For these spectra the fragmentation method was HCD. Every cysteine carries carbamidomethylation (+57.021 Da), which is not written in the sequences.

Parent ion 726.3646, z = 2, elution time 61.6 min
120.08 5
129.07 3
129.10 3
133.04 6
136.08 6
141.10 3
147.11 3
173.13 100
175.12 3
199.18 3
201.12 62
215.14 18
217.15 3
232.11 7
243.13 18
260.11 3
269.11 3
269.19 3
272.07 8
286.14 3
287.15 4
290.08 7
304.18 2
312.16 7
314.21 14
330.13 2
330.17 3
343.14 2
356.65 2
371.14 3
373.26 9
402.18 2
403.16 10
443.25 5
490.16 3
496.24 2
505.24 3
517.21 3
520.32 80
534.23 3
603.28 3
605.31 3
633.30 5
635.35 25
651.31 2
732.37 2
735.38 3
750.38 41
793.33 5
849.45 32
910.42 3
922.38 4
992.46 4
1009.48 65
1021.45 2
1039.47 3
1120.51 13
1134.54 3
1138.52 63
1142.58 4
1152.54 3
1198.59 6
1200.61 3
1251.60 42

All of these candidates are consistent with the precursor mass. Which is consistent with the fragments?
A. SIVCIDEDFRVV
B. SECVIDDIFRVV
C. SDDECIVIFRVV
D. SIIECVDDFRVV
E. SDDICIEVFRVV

It is D, SIIECVDDFRVV. Tally of matched b and y ions: 7 for A, 3 for B, 3 for C, 14 for D and 3 for E.

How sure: 99%
Marked peaks: 120.08 immonium F, 133.04 immonium C(cam), 173.13 a2, 201.12 b2, 215.14 int IE-CO, 217.15 y2, 232.11 int CV-CO, 243.13 int IE, 260.11 int CV, 272.07 int EC-H2O, 290.08 int EC, 304.18 int FR, 314.21 b3, 330.13 int VDD, 373.26 y3, 403.16 int IEC, 443.25 b4, 490.16 int CVDD, 496.24 y8-H2O 2+, 505.24 y8 2+, 520.32 y4, 534.23 int DDFR, 603.28 b5, 635.35 y5, 732.37 y6-H2O, 750.38 y6, 849.45 y7, 1009.48 y8, 1120.51 y9-H2O, 1138.52 y9, 1251.60 y10